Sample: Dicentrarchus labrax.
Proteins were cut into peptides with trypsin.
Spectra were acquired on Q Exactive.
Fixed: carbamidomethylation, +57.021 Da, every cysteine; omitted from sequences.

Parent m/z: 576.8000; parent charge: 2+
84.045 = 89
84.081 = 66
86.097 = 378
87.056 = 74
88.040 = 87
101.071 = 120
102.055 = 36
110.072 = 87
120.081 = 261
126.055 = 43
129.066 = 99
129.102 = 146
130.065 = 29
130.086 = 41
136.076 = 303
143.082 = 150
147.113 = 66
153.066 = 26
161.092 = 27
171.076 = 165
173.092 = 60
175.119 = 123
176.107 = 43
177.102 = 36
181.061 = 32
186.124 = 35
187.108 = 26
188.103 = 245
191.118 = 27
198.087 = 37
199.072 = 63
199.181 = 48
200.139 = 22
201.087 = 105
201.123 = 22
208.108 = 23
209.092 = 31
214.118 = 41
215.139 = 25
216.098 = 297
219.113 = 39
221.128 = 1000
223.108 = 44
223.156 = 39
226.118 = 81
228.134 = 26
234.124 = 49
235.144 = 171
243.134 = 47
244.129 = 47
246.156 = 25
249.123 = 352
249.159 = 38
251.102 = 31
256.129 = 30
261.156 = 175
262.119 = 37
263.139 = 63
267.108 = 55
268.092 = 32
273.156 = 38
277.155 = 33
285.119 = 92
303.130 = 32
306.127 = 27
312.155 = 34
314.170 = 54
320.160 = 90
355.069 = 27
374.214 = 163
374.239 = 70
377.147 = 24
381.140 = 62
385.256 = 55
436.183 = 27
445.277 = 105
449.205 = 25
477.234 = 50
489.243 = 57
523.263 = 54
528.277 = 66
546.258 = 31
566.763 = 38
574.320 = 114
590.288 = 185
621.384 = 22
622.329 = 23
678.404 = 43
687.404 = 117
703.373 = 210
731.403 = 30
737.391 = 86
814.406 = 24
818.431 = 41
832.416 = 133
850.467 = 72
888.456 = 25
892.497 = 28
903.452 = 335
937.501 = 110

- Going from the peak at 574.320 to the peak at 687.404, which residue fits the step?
  Observed difference: 113.084. Matching residue: leucine or isoleucine (L/I). Residue mass: 113.084.

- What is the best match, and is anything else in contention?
  1. NTSYLEAINK, 99%

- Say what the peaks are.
  84.045 E-H2O immonium, 84.081 K-NH3 immonium, 86.097 L/I immonium, 87.056 a1, 102.055 E immonium, 129.102 y1-H2O, 130.086 y1-NH3, 136.076 Y immonium, 147.113 y1, 188.103 a2, 198.087 b2-H2O, 199.072 b2-NH3, 216.098 b2, 244.129 y2-NH3, 261.156 y2, 285.119 b3-H2O, 303.130 b3, 314.170 internal-LEA, 374.239 y3, 445.277 y4, 477.234 internal-YLEA, 574.320 y5, 687.404 y6, 850.467 y7, 937.501 y8

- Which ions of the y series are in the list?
  y1, y2, y3, y4, y5, y6, y7 and y8.

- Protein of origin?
  Desmoplakin a (LOC127373778, A0A8C4HWH1), residues 1367 to 1376.

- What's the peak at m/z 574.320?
  m/z 574.320 is assigned as y5, that is, the last 5 residues (EAINK), charge 1+.

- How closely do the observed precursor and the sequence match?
  From the calculated m/z, 576.7984, an error of +2.8 ppm follows.